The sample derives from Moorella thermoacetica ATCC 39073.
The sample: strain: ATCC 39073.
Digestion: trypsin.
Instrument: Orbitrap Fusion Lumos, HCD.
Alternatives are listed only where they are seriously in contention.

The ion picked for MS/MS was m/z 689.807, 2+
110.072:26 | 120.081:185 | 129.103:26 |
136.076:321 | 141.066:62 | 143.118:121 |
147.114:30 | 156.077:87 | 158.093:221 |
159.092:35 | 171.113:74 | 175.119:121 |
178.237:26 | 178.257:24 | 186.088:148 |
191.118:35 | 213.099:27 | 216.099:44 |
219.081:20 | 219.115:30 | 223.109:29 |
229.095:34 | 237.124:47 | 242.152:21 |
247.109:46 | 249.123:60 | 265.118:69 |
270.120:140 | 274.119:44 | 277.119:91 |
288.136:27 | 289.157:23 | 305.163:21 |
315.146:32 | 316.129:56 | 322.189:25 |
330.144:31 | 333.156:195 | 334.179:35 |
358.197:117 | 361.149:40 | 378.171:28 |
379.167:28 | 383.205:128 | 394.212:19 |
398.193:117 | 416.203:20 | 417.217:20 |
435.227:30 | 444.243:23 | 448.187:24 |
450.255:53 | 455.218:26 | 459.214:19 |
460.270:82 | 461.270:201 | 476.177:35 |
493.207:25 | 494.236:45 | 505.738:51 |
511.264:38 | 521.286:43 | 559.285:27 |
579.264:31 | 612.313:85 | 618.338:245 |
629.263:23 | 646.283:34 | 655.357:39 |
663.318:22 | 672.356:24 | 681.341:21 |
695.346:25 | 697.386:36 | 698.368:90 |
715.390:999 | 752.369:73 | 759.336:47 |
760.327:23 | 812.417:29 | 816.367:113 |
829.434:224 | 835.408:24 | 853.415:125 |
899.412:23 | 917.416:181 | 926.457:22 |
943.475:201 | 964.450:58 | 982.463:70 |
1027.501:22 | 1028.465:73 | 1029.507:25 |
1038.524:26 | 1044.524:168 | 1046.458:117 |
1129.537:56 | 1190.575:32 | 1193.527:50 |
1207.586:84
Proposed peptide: NAFETGM[+15.9949]TQLGGH 99%
Modifications: oxidation on M7
Monoisotopic mass: 1377.5983 Da
Bonds covered: 10 of 12
Ions assigned:
mz,ion
110.072,imm H
120.081,imm F
156.077,y1
158.093,a2
186.088,b2
213.099,y2
270.120,y3
305.163,a3
315.146,b3-H2O
316.129,b3-NH3
333.156,b3
383.205,y4
459.214,y9++
494.236,y5-NH3
511.264,y5
612.313,y6
695.346,y7-CH4SO
752.369,y8-CH4SO
816.367,y8
853.415,y9-CH4SO
899.412,y9-H2O
917.416,y9
982.463,y10-CH4SO
1046.458,y10
1129.537,y11-CH4SO
1193.527,y11